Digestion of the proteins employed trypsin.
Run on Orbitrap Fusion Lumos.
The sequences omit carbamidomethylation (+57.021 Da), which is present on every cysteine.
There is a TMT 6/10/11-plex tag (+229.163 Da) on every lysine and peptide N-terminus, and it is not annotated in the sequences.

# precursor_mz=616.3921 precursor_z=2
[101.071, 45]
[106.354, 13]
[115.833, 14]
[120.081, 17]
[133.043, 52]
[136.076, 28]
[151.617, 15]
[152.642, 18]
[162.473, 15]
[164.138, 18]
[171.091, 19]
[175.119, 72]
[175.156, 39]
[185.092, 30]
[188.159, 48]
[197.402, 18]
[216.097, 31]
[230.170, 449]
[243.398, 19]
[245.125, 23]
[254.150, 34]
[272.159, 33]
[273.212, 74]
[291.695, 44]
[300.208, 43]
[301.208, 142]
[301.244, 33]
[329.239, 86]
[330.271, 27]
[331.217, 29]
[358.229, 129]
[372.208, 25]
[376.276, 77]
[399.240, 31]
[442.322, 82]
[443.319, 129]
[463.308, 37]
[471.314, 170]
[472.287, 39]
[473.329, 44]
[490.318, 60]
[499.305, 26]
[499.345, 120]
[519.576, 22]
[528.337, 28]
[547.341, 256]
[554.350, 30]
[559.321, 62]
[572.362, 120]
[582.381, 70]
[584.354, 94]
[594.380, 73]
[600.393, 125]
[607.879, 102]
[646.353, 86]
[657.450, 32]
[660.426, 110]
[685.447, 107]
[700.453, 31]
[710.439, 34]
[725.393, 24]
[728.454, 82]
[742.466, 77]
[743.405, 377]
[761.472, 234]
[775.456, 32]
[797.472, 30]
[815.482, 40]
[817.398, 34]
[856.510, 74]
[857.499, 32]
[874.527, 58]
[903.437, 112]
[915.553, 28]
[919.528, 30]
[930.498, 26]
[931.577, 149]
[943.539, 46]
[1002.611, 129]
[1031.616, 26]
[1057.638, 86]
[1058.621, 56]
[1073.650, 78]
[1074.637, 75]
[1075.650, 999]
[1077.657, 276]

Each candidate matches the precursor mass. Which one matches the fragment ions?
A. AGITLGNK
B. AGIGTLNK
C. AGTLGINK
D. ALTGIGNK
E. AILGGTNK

Answer A: AGITLGNK.

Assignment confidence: 99%
Labelled peaks:
- 230.170: whole tag
- 254.150: GIT-H2O internal
- 272.159: GIT internal
- 273.212: a1
- 301.208: b1
- 358.229: b2
- 376.276: y1
- 443.319: a3
- 471.314: b3
- 490.318: y2
- 547.341: y3
- 554.350: b4-H2O
- 572.362: b4
- 607.879: prec-NH3++
- 657.450: a5
- 660.426: y4
- 685.447: b5
- 742.466: b6
- 761.472: y5
- 856.510: b7
- 931.577: y7